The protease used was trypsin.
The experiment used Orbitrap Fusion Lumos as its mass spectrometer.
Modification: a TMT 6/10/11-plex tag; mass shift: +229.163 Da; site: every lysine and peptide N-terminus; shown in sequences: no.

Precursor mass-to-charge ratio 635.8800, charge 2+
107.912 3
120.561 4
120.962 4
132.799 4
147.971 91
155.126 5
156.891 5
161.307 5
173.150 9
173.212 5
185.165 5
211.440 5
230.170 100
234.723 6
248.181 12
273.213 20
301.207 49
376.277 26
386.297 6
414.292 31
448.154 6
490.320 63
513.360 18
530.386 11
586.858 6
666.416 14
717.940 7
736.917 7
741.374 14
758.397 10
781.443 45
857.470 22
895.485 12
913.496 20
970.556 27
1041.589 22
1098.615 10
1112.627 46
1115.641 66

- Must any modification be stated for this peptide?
  Yes, the peptide carries oxidation on H4.

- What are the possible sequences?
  {"AIVH(ox)DNK": 0.90}

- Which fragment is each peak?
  {"230.17": "whole tag", "490.32": "y2", "301.21": "b1", "781.44": "b5", "414.29": "b2", "970.56": "y6", "376.28": "y1", "857.47": "y5", "273.21": "a1", "513.36": "b3", "741.37": "y4-NH3", "666.42": "b4", "895.49": "b6", "758.40": "y4", "386.30": "a2"}

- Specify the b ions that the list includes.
  b1, b2, b3, b4, b5 and b6.

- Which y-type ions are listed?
  y1, y2, y4, y5 and y6.

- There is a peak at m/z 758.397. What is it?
  You are looking at y4 at m/z 758.397, which corresponds to the last 4 residues (HDNK), charge 1+.